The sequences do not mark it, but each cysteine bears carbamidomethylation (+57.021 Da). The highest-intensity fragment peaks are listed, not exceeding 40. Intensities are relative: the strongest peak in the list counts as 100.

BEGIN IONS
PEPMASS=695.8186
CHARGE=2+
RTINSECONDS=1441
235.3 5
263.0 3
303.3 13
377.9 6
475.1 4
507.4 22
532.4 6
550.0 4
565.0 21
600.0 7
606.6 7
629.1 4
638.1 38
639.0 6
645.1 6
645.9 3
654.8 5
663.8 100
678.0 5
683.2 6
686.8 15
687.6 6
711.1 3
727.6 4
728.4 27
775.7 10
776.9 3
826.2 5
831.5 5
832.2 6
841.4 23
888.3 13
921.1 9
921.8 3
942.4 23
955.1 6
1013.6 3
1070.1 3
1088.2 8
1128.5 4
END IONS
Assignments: b2 263.0, y2 303.3, b3 377.9, y8++ 507.4, b5 550.0, y9++ or y4 565.0, y10++ 638.1, b6-H2O 645.1, prec-H2O++ 686.8, y5-NH3 711.1, y5 728.4, b7 826.2, y6 841.4, y7 942.4, y8 1013.6, b9 1088.2, y9 1128.5
Call: DFDATLYM(+15.99)DRK (99%)
Mods: oxidation on M8
Calculated monoisotopic mass: 1389.6235 Da
Mass error: -0.6 ppm
Matched intensity: 50%
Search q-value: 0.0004
From protein: 3-oxoacyl-[acyl-carrier-protein] synthase 2 (C8U37_10974, A0A2T5IKG9)
Position in protein: 54-64
Organism: Trichococcus patagoniensis
Precursor neutral mass: 1389.623 Da

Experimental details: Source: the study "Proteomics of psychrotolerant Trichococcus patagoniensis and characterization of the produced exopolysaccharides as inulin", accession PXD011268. Species sampled: Trichococcus patagoniensis. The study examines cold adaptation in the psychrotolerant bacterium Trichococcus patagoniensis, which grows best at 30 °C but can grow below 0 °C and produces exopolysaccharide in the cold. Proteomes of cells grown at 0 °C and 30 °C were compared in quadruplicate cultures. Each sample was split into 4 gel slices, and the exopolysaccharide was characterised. Conditions of this sample: strain: DSM 18806T; material: cells; treatment: growth at 30 °C; extract: French press lysate, in-gel tryptic digest; fraction: gel slice b. Proteolysis: trypsin. Acquired on LTQ Orbitrap with CID. Low-resolution MS/MS; allow 0.5 m/z on fragment masses.